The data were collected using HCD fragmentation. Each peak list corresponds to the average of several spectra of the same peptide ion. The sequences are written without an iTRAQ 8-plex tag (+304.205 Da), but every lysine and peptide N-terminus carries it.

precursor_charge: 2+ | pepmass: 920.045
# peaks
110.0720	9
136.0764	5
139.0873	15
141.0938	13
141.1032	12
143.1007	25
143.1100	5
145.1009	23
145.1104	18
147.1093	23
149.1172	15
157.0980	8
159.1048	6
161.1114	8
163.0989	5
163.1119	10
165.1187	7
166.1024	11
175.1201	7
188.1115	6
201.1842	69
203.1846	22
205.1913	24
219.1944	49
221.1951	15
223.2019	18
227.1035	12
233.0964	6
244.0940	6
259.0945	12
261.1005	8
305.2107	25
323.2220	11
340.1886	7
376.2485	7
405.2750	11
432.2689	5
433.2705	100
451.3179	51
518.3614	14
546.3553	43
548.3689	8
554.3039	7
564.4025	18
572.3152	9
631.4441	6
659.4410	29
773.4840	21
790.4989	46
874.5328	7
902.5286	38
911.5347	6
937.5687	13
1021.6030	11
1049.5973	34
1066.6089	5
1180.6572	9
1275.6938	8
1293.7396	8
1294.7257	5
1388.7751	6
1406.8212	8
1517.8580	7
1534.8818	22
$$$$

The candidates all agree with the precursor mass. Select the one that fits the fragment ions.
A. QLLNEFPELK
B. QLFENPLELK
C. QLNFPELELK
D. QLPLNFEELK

A, i.e. QLLNEFPELK. Matched ions (b and y): 16 for A, 8 for B, 8 for C and 8 for D.

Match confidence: high
Peak annotations:
internal PE 227.1035
internal NE 244.0940
cleaved tag 305.2107
internal PEL 340.1886
a1+ 405.2750
b1+ 433.2705
y1+ 451.3179
a2+ 518.3614
b2+ 546.3553
y2+ 564.4025
a3+ 631.4441
b3+ 659.4410
b4+ 773.4840
y4+ 790.4989
a5+ 874.5328
b5+ 902.5286
precursor-NH3++ 911.5347
y5+ 937.5687
a6+ 1021.6030
b6+ 1049.5973
y6+ 1066.6089
y7+ 1180.6572
b8+ 1275.6938
y8+ 1293.7396
y8+ M+1 1294.7257
b9+ 1388.7751
y9+ 1406.8212